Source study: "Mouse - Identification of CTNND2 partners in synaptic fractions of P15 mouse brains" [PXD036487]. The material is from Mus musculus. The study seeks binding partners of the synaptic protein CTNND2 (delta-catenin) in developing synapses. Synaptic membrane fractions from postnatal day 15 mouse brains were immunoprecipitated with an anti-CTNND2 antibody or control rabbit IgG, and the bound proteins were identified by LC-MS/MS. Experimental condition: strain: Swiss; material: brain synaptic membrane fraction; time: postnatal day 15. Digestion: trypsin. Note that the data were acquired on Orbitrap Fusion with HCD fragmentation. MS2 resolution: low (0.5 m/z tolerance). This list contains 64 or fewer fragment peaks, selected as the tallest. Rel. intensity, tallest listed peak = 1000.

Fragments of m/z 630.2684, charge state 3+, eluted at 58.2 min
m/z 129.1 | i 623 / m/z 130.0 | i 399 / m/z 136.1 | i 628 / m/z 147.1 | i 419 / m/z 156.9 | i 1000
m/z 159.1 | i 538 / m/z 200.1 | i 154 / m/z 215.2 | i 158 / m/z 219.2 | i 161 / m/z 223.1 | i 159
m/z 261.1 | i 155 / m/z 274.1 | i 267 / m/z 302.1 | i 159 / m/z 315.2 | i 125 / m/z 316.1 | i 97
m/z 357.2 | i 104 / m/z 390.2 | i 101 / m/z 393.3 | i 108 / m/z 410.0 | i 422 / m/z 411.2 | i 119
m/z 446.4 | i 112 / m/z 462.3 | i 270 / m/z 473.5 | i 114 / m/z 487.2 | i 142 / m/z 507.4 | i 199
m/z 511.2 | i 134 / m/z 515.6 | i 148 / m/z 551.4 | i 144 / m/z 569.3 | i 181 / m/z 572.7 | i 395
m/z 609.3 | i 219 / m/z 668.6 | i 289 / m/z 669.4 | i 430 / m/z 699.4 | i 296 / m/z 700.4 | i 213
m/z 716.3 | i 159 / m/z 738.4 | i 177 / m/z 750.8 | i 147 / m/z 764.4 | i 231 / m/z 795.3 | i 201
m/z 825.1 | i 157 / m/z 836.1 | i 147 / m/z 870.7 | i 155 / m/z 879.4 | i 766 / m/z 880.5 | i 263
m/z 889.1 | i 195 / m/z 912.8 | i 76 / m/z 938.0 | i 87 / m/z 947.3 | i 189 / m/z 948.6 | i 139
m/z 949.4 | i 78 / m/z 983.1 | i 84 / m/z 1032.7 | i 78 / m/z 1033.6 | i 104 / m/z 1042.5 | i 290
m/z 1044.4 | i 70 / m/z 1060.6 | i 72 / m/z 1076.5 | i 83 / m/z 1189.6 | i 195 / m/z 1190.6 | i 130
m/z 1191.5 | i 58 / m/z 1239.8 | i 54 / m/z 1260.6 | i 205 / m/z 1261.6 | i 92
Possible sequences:
1. MSWSHAFYDSNTWEK	99%
PTMs: none | Chemical formula: C86H113N21O26S | Monoisotopic mass: 1887.7886 Da | Error: -2.8 ppm | Backbone bonds with an ion: 8 of 14 | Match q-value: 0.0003
Peak labels:
879.4  y7 or y14 2+
136.1  Imm-Y
129.1  y1-H2O
159.1  Imm-W
147.1  y1
699.4  y11 2+
1042.5  y8
462.3  y3
764.4  y6
1260.6  y10
1189.6  y9
219.2  b2
836.1  y13 2+
1190.6  y9 isotope
315.2  b5 2+
1261.6  y10 isotope